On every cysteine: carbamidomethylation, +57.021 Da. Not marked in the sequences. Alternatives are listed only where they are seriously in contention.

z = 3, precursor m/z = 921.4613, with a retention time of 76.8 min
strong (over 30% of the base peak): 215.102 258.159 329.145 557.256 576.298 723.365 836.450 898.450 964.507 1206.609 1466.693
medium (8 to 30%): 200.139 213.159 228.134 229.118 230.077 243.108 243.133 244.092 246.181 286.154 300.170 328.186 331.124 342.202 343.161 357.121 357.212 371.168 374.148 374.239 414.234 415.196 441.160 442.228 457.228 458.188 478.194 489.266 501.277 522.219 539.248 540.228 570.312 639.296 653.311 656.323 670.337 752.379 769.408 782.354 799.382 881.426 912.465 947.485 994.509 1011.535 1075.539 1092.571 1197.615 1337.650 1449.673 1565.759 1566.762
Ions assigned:
y2: 246.181
y3: 374.239
y4: 489.266
y5: 576.298
y6: 723.365
y7: 836.450
y8: 964.507
y9: 1092.571
y10: 1206.609
y11: 1337.650
y12: 1466.693
y13: 1565.759
b2: 215.102
b3: 329.145
b4: 442.228
b5: 557.256
b6: 656.323
b7: 769.408
b8: 898.450
b9: 1011.535
b10: 1197.615
y3-NH3: 357.212
y8-NH3: 947.485
y9-NH3: 1075.539
y12-NH3: 1449.673
b5-H2O: 539.248
b5-NH3: 540.228
b6-NH3: 639.296
b7-NH3: 752.379
b8-NH3: 881.426
b9-NH3: 994.509
a4: 414.234
int(NL-CO): 200.139
int(VL): 213.159
int(NL): 228.134
int(LD): 229.118
int(DN): 230.077
int(NQ): 243.108
int(LE): 243.133
int(DQ): 244.092
int(WV-CO): 258.159
int(WV): 286.154
int(IW): 300.170
int(LDV): 328.186
int(SDQ): 331.124
int(VLE): 342.202
int(DNL): 343.161
int(NQQ): 371.168
int(MNQ): 374.148
int(WVE): 415.196
int(DVLE): 457.228
int(DNLD): 458.188
int(FSDQ): 478.194
y13 M+1: 1566.762
Putative IDs:
* VDNLDVLEIWVEMNQQLFSDQVK | near certain
Formula: C123H192N30O40S; Precursor mass error: -0.4 ppm; Bond coverage: 20 of 22; Residues whose order the peaks leave open: V1-D2, V22-K23

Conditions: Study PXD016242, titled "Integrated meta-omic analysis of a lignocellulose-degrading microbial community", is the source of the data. Experimental condition: organism: SEM1b microbial consortium (Ruminiclostridium thermocellum, Coprothermobacter proteolyticus, Methanothermobacter thermautotrophicus and others); material: cells from culture; medium: spruce cellulose medium; time: 18 h. Proteins were proteolysed with trypsin. Fragmentation by HCD; spectra measured on Q Exactive.